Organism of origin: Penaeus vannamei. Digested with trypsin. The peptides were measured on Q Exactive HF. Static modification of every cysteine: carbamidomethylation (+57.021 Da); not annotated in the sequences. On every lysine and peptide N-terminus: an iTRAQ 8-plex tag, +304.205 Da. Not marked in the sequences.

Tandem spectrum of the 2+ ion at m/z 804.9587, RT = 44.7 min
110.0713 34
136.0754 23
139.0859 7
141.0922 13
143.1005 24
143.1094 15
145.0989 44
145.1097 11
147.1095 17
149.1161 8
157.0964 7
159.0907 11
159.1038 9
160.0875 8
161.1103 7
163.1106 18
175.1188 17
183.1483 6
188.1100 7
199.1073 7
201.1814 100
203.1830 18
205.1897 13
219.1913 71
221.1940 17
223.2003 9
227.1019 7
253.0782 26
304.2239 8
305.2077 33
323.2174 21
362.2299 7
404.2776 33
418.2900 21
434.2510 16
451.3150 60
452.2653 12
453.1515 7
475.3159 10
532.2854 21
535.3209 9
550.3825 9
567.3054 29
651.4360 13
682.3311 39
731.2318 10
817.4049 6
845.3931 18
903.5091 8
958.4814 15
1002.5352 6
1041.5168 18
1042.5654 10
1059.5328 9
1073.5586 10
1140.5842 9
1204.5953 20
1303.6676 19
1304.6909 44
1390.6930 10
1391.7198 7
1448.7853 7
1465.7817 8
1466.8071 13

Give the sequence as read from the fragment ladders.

A neutral mass of 1607.903 Da follows from the precursor at m/z 804.9587 with charge 2+.

From the C-terminus, the y series, with water plus one proton (19.018) as its origin:
y1 451.3150: +432.2972 = K(+304.21)
y2 550.3825: +99.0675 = V
y3 651.4360: +101.0535 = T
Final y -> MH+: 957.47 = a gap, left open

From the N-terminus, the b series, with one proton (1.007) as its origin:
b2 567.3054: +566.2981 = possibly D + F, or M + M, after taking off the terminal +304.21 (order not shown)
b3 682.3311: +115.0257 = D
b4 845.3931: +163.0620 = Y
b5 958.4814: +113.0883 = L/I
b6 1059.5328: +101.0514 = T
Last b -> MH+ - H2O (whole peptide): 531.37 = possibly K(+304.21) + V (order not shown)

What the steps support is (566.2981 Da)DYLTVK; they leave the rest open. L is written for L/I.

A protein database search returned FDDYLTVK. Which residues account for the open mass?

[+304.2054]-FD weighs 566.301, for the gap of 566.2981.
The peptide's calculated mass is 1607.902 Da.

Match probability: 99%
Peak annotations: y1 451.3150; b3 682.3311; b2 567.3054; immonium Y 136.0754; b4 845.3931; b6-H2O 1041.5168; b5 958.4814; y3 651.4360; b6 1059.5328; b7-H2O 1140.5842; y2 550.3825; a4 817.4049